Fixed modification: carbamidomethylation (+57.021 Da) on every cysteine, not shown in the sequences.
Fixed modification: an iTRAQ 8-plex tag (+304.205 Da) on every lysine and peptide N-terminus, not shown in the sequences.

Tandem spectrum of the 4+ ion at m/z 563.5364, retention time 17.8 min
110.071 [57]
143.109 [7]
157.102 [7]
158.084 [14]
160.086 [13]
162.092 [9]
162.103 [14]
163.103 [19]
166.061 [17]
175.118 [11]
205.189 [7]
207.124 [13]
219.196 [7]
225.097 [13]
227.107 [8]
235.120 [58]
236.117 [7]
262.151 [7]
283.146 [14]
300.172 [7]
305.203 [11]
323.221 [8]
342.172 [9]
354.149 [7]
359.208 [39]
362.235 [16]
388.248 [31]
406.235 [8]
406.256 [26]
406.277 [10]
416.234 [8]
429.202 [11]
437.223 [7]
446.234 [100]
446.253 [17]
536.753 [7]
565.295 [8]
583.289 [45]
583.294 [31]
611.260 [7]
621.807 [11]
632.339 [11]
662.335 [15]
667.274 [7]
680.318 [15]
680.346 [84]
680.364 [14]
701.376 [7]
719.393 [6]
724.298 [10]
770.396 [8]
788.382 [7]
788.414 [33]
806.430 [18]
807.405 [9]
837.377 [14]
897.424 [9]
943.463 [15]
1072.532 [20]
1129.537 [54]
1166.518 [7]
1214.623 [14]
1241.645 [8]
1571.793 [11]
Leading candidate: TPESSHEGLITDPHSPSR 0.99
Theoretical neutral mass: 2250.1183 Da | Error: -0.8 ppm | Bonds covered: 13 of 17 | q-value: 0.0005 | From protein: Endothelin-converting enzyme 1 (ECE1, A0ABI8AM29) | Neutral mass: 2250.116 Da
Peaks accounted for: 175.118 = y1 +R, 262.151 = y2 +S, 359.208 = y3 +P, 446.234 = y4 +S, 583.294 = y5 +H, 680.346 = y6 +P, 406.256 = b1 +T, 719.393 = b4 +PES, 806.430 = b5 +S, 943.463 = b6 +H, 1072.532 = b7 +E, 1129.537 = b8 +G, 621.807 = b9++ +L, 1571.793 = b12 +ITD, 342.172 = y3-NH3, 429.202 = y4-NH3, 565.295 = y5-H2O, 283.146 = y5-H2O++, 662.335 = y6-H2O, 701.376 = b4-H2O, 788.414 = b5-H2O, 207.124 = PH-CO internal, 225.097 = SH internal, 235.120 = PH internal, 110.071 = Imm-H

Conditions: The sample under study is from Felis catus. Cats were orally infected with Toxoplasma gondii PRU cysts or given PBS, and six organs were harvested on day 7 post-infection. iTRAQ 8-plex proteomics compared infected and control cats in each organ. Experimental condition: time: 7 days post-infection. Digestion of the proteins employed trypsin. Data acquired on TripleTOF 5600.